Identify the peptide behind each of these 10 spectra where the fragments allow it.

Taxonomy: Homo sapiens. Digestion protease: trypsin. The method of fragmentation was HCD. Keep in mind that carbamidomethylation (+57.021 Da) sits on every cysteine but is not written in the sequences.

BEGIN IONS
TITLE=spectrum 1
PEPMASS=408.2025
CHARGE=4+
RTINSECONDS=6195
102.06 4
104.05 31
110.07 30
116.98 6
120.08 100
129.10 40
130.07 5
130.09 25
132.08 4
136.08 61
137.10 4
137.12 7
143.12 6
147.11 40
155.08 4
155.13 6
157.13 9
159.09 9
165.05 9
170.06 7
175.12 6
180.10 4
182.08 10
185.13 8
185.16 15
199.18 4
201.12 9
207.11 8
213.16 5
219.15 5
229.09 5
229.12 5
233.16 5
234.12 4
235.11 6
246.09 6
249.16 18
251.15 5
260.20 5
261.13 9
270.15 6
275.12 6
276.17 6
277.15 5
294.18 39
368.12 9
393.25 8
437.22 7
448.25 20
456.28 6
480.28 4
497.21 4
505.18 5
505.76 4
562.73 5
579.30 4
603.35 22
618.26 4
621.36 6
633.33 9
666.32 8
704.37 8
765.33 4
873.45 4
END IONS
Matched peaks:
- 147.11: y1 +K
- 294.18: y2 +F
- 393.25: y3 +V
- 621.36: y5 +DL
- 873.45: y7 +HN(deam)
- 505.76: y8^2 +H
- 246.09: b2 +MN
- 562.73: b9^2
- 129.10: y1-H2O
- 130.09: y1-NH3
- 276.17: y2-H2O
- 277.15: y2-NH3
- 603.35: y5-H2O
- 185.16: LV-CO internal
- 201.12: DL-CO internal
- 213.16: LV internal
- 229.09: NN internal
- 229.12: DL internal
- 251.15: LH internal
- 275.12: HH internal
- 368.12: HN(deam)D internal
- 505.18: HHN(deam)D internal
- 104.05: immonium M
- 110.07: immonium H
- 120.08: immonium F
Possible peptides: {"MNNFLHHN(deam)DLVFK": "very likely, 95%"}

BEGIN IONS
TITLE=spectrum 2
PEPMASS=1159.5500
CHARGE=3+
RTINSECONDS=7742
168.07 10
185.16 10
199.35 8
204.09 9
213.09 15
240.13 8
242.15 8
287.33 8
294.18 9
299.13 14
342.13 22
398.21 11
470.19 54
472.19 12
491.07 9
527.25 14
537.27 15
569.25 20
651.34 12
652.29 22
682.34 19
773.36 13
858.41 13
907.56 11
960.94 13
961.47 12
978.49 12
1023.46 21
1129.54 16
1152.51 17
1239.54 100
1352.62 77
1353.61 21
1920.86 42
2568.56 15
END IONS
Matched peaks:
- 294.18: y2 +FK
- 537.27: y4 +EN
- 652.29: y5 +D
- 1023.46: y8 +EEI
- 1152.51: y9 +E
- 1239.54: y10 +S
- 1352.62: y11 +L
- 1920.86: y16
- 960.94: y16^2
- 773.36: b8
- 1129.54: b11 +DQI
- 299.13: b4-H2O
- 398.21: b5-H2O
- 527.25: b6-H2O
- 213.09: PD internal
- 242.15: QI internal
- 342.13: PDE internal
- 470.19: PDEQ internal
- 569.25: PDEQV internal
- 682.34: PDEQVL internal
Possible peptides: {"SAGTVELDDQIQANLPDEQVLSEEEIDENFK with an M+1 precursor": "very likely, 90%"}

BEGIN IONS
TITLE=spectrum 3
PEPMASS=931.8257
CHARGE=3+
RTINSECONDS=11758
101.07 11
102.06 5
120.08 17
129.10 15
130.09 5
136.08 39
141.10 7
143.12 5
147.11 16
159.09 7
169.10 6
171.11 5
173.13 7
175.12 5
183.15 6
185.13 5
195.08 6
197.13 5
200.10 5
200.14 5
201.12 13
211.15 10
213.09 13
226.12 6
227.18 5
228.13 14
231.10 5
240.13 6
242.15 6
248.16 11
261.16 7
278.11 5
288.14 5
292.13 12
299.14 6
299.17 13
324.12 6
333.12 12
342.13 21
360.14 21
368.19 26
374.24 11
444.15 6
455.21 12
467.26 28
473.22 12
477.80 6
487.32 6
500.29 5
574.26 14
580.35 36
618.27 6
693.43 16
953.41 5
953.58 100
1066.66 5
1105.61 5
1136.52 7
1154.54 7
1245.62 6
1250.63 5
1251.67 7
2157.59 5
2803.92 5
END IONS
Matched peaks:
- 147.11: y1 +K
- 261.16: y2 +N
- 374.24: y3 +L
- 487.32: y4 +I
- 953.58: y9
- 1066.66: y10 +I
- 231.10: b2 +ET
- 360.14: b3 +E
- 473.22: b4 +L
- 1154.54: b9
- 129.10: y1-H2O
- 130.09: y1-NH3
- 213.09: b2-H2O
- 342.13: b3-H2O
- 455.21: b4-H2O
- 618.27: b5-H2O
- 1136.52: b9-H2O
- 102.06: a1
- 141.10: PA-CO internal
- 169.10: PA internal
- 183.15: IP-CO internal
- 185.13: AI internal
- 200.10: AQ internal
- 200.14: NI-CO internal
- 211.15: IP internal
- 227.18: IL internal
- 228.13: NI internal
- 240.13: PAA internal
- 242.15: LQ internal
- 278.11: YN internal
- 292.13: YQ internal
- 299.17: NAI internal
- 333.12: M(ox)NA internal
- 368.19: PAAQ internal
- 467.26: PAAQV internal
- 580.35: PAAQVI internal
- 101.07: immonium Q
- 136.08: immonium Y
Possible peptides: {"ETELYQYNILQM(ox)NAIPAAQVILNK": "very likely, 90%"}

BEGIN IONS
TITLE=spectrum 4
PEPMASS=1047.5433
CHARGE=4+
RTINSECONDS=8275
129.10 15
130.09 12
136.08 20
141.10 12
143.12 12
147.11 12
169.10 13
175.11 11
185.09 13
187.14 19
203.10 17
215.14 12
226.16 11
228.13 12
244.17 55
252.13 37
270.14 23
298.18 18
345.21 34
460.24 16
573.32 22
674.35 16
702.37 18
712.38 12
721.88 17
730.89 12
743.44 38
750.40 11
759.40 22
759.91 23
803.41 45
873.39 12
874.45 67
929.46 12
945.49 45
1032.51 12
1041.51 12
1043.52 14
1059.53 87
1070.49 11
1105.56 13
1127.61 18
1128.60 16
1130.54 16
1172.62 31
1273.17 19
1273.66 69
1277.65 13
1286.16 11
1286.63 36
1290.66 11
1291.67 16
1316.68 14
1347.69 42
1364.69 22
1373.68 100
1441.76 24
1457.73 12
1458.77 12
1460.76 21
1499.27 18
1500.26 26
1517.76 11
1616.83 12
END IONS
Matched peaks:
- 147.11: y1 +K
- 244.17: y2 +P
- 345.21: y3 +T
- 460.24: y4 +D
- 573.32: y5 +L
- 702.37: y6 +E
- 803.41: y7 +T
- 874.45: y8 +A
- 945.49: y9 +A
- 1059.53: y10 +N
- 1172.62: y11 +I
- 1273.66: y12 +T
- 1441.76: y14 +PA
- 1286.16: y24^2
- 203.10: b2 +TT
- 743.44: b7
- 1127.61: b11
- 1290.66: b12 +Y
- 1347.69: b13 +G
- 674.35: b13^2
- 1460.76: b14 +I
- 730.89: b14^2
- 759.40: b15^2 +G
- 1273.17: b24^2
- 1316.68: b25^2 +S
- 1373.68: b26^2 +N
- 1457.73: b28^2 +PA
- 129.10: y1-H2O
- 130.09: y1-NH3
- 226.16: y2-H2O
- 1041.51: y10-H2O
- 712.38: y14-H2O^2
- 185.09: b2-H2O
- 298.18: b3-H2O
- 721.88: b14-H2O^2
- 750.40: b15-H2O^2
- 1364.69: b26-H2O^2
- 1499.27: b29-H2O^2
- 175.11: a2
- 141.10: PA-CO internal
- 169.10: PA internal
- 187.14: TL-CO internal
- 215.14: TL internal
- 228.13: IN internal
- 252.13: PAT-H2O internal
- 270.14: PAT internal
- 136.08: immonium Y
- 143.12: immonium K(ac)
- 1291.67: b12 13C
Possible peptides: {"TTLTGLRPGTEYGIGVSAVKEDK(ac)ESNPATINAATELDTPK": "toss-up, 60%", "TTLTGLRPGTEYGIGVSAVK(ac)EDKESNPATINAATELDTPK": "toss-up, 40%"}
The site of the modification is ambiguous.

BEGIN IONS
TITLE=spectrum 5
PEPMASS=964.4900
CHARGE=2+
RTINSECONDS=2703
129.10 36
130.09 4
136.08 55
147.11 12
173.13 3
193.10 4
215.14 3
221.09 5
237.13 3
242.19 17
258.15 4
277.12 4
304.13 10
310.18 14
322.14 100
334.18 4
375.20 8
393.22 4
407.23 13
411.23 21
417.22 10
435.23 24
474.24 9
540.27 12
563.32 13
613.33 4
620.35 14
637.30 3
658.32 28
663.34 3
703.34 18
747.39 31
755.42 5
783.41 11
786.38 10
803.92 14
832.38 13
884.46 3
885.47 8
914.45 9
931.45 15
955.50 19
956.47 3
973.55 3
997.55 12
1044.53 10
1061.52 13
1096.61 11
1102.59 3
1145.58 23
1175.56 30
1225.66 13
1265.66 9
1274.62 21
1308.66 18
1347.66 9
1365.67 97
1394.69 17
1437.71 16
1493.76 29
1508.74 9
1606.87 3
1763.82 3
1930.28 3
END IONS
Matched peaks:
- 147.11: y1 +K
- 310.18: y2 +Y
- 411.23: y3 +T
- 540.27: y4 +E
- 703.34: y5 +Y
- 832.38: y6 +E
- 931.45: y7 +V
- 1044.53: y8 +L
- 1145.58: y9 +T
- 1308.66: y10 +Y
- 1365.67: y11 +G
- 1493.76: y12 +K
- 747.39: y12^2
- 1606.87: y13 +L
- 803.92: y13^2
- 885.47: y14^2 +Y
- 322.14: b3 +TGY
- 435.23: b4 +L
- 563.32: b5 +K
- 620.35: b6 +G
- 783.41: b7 +Y
- 884.46: b8 +T
- 997.55: b9 +L
- 1096.61: b10 +V
- 1225.66: b11 +E
- 613.33: b11^2
- 129.10: y1-H2O
- 130.09: y1-NH3
- 393.22: y3-H2O
- 1347.66: y11-H2O
- 304.13: b3-H2O
- 417.22: b4-H2O
- 407.23: a4
- 755.42: a7
- 955.50: prec-H2O^2
- 193.10: GY-CO internal
- 215.14: TL internal
- 221.09: GY internal
- 242.19: LK internal
- 334.18: GYL internal
- 136.08: immonium Y
Possible peptides: {"TGYLKGYTLVEYETYK": "near certain, 99%"}

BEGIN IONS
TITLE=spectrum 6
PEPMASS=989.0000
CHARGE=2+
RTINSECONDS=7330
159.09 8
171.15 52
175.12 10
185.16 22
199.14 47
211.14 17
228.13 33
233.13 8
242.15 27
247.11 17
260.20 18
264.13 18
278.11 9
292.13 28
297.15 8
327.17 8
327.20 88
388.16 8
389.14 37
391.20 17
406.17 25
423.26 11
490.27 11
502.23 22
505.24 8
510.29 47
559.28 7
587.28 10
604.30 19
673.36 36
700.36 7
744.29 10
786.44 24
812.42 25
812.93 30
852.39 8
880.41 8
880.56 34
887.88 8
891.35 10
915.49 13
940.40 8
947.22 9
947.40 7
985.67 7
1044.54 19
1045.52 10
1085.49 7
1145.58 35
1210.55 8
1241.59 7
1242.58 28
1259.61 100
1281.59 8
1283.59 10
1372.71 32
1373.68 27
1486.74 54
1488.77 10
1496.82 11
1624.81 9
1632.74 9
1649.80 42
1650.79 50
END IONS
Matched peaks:
- 260.20: y2 +LK
- 423.26: y3 +Y
- 510.29: y4 +S
- 673.36: y5 +Y
- 786.44: y6 +L
- 915.49: y7 +E
- 1044.54: y8 +E
- 1145.58: y9 +T
- 1259.61: y10 +N
- 1372.71: y11 +I
- 1486.74: y12 +N
- 1649.80: y13 +Y
- 199.14: b2 +VV
- 327.20: b3 +Q
- 490.27: b4 +Y
- 604.30: b5 +N
- 1241.59: y10-H2O
- 1242.58: y10-NH3
- 587.28: b5-NH3
- 700.36: b6-NH3
- 171.15: a2
- 228.13: VQ internal
- 264.13: QY-CO internal
- 278.11: YN internal
- 292.13: QY internal
- 391.20: VQY internal
- 406.17: QYN internal
- 505.24: VQYN internal
- 1650.79: y13 13C
Possible peptides: {"VVQYNINTEELYSYLK with an M+1 precursor": "very likely, 90%"}

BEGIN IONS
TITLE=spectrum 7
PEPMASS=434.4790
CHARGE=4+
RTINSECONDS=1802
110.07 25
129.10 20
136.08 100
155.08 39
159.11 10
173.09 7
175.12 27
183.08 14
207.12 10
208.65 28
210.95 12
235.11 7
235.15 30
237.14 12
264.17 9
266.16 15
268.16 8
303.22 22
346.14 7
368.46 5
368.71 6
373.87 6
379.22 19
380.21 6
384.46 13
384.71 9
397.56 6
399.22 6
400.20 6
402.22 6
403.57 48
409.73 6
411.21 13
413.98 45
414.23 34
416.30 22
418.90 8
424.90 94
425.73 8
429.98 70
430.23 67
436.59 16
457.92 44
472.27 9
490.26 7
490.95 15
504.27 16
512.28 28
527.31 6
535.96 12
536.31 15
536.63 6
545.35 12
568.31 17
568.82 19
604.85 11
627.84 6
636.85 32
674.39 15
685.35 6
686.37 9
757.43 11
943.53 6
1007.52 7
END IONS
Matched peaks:
- 175.12: y1 +R
- 303.22: y2 +K
- 416.30: y3 +L
- 208.65: y3^2
- 545.35: y4 +E
- 674.39: y5 +E
- 411.21: y6^2 +M(ox)
- 1007.52: y8 +SV
- 504.27: y8^2
- 568.31: y9^2 +K
- 379.22: y9^3
- 636.85: y10^2 +H
- 424.90: y10^3
- 686.37: y11^2 +V
- 457.92: y11^3
- 512.28: y12^3 +Y
- 384.46: y12^4
- 535.96: y13^3 +A
- 402.22: y13^4
- 264.17: y4-H2O^2
- 757.43: y6-CH4SO
- 943.53: y8-CH4SO
- 472.27: y8-CH4SO^2
- 536.31: y9-CH4SO^2
- 604.85: y10-CH4SO^2
- 627.84: y10-H2O^2
- 183.08: b2-H2O
- 346.14: b3-H2O
- 173.09: a2
- 429.98: prec-H2O^4
- 430.23: prec-NH3^4
- 207.12: AY-CO internal
- 235.11: AY internal
- 237.14: VH internal
- 266.16: HK internal
- 400.20: YVH internal
- 110.07: immonium H
- 136.08: immonium Y
- 384.71: y12^4 13C
- 568.82: y9^2 13C
Possible peptides: {"EAYVHKSVM(ox)EELKR": "near certain, 99%"}

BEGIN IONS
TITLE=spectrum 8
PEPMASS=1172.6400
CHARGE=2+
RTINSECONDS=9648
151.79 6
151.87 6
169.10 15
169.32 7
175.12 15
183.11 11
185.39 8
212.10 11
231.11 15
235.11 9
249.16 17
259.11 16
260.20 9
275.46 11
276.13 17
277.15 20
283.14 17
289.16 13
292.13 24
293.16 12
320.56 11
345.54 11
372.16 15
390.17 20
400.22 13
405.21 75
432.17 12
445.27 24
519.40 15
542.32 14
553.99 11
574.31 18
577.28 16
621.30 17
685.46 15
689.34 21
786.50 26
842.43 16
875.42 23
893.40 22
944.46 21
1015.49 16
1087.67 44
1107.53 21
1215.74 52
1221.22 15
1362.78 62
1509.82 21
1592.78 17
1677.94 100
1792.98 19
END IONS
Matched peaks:
- 260.20: y2 +LK
- 685.46: y6
- 786.50: y7 +T
- 1087.67: y10 +TTV
- 1215.74: y11 +Q
- 1362.78: y12 +F
- 1677.94: y15 +PAF
- 277.15: b2 +LY
- 405.21: b3 +Q
- 249.16: a2
- 169.10: PA internal
- 212.10: NP internal
- 276.13: QF internal
- 283.14: NPA internal
- 292.13: YQ internal
- 390.17: QFN internal
- 400.22: VTAQ internal
Possible peptides: {"LYQFNPAFFQTTVTAQILLK with an M+1 precursor": "toss-up, 50%", "LYQFN(deam)PAFFQTTVTAQILLK": "toss-up, 40%"}
Deamidation and a 13C precursor both add about 1 Da.

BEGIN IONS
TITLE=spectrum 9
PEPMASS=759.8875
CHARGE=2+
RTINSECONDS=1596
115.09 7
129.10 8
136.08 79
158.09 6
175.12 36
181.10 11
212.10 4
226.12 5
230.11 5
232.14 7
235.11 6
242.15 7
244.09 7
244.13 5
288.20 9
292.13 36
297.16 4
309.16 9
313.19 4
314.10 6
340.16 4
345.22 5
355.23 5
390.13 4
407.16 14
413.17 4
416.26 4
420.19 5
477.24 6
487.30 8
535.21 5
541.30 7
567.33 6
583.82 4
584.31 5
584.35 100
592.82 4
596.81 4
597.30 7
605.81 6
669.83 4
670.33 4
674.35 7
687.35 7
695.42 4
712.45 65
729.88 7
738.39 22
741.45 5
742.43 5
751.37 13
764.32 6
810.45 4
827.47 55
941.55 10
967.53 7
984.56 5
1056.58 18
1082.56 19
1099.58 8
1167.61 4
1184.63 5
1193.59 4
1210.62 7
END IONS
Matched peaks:
- 175.12: y1 +R
- 288.20: y2 +I
- 416.26: y3 +Q
- 487.30: y4 +A
- 584.35: y5 +P
- 712.45: y6 +K
- 827.47: y7 +D
- 984.56: y8 +R(cit)
- 1099.58: y9 +D
- 292.13: b3 +GAY
- 420.19: b4 +Q
- 535.21: b5 +D
- 158.09: y1-NH3
- 567.33: y5-NH3
- 695.42: y6-NH3
- 810.45: y7-NH3
- 967.53: y8-NH3
- 1082.56: y9-NH3
- 1210.62: y10-NH3
- 605.81: y10-NH3^2
- 687.35: y11-NH3^2
- 751.37: prec-NH3^2
- 235.11: AY internal
- 242.15: QI internal
- 244.09: QD internal
- 244.13: DK internal
- 297.16: PAQ internal
- 313.19: AQI internal
- 407.16: YQD internal
- 136.08: immonium Y
Possible peptides: {"GAYQDR(cit)DKPAQIR": "near certain, 99%"}

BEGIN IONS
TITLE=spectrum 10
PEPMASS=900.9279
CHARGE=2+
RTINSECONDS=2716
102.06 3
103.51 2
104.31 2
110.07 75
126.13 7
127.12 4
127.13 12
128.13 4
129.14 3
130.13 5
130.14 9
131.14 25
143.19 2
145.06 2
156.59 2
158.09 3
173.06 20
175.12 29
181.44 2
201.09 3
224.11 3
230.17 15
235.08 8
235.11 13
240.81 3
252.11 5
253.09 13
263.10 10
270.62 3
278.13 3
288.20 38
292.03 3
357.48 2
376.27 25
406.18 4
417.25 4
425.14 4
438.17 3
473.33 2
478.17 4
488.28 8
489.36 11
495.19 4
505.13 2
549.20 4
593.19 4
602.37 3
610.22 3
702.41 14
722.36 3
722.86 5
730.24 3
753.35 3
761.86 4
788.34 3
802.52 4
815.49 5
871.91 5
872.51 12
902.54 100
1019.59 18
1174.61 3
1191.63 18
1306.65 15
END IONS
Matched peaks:
- 175.12: y1 +R
- 288.20: y2 +L
- 417.25: y3 +E
- 488.28: y4 +A
- 702.41: y6 +TL
- 815.49: y7 +I
- 872.51: y8 +G
- 1019.59: y9 +F
- 1191.63: y11 +GD
- 1306.65: y12 +D
- 722.36: y13^2 +H
- 173.06: b1 +(carb)-E
- 495.19: b4 +ANH
- 610.22: b5 +D
- 158.09: y1-NH3
- 1174.61: y11-NH3
- 478.17: b4-NH3
- 593.19: b5-NH3
- 145.06: a1
- 201.09: AE internal
- 224.11: NH-CO internal
- 235.11: DF-CO internal
- 252.11: NH internal
- 253.09: HD internal
- 263.10: DF internal
- 425.14: HDGD internal
- 438.17: ANHD internal
- 102.06: immonium E
- 110.07: immonium H
- 722.86: y13^2 13C
Possible peptides: {"(carb)-EANHDGDFGITLAELR": "near certain, 99%"}